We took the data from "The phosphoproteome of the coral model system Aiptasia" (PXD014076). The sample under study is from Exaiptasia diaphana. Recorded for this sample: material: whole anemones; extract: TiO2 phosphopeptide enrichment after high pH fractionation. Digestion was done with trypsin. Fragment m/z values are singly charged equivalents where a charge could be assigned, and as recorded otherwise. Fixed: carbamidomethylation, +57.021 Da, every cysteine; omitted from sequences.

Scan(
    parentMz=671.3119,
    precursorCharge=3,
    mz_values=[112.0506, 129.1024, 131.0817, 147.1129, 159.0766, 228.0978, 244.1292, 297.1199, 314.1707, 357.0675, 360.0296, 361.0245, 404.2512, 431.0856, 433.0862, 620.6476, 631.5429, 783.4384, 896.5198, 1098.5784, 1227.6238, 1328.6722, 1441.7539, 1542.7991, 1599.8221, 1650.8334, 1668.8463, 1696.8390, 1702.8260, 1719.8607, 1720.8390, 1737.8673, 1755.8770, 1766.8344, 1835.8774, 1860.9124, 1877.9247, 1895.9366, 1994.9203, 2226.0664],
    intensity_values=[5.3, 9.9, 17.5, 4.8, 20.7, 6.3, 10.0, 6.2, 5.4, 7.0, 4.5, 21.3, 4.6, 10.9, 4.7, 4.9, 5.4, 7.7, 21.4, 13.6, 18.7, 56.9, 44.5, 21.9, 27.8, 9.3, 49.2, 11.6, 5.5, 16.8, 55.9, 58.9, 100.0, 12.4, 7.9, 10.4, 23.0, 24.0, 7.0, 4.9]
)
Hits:
1. ASS(ph)SGTLTESDIHLEKEK (60%)
2. ASSS(ph)GTLTESDIHLEKEK (30%)
Positional isomers that this scan does not fully resolve.
Protein match: Uncharacterized protein (A0A913YJ84) | Position in protein: 342-359 | Measured neutral mass: 2010.914 Da
Fragment ions for the leading candidate: 147.1129 = y1 | 404.2512 = y3 | 783.4384 = y6 | 896.5198 = y7 | 1098.5784 = y9 | 1227.6238 = y10 | 1328.6722 = y11 | 1441.7539 = y12 | 1542.7991 = y13 | 1599.8221 = y14 | 159.0766 = b2 | 129.1024 = y1-18 | 1668.8463 = y15-18 | 1755.8770 = y16-98 | 228.0978 = b3-98 | 131.0817 = a2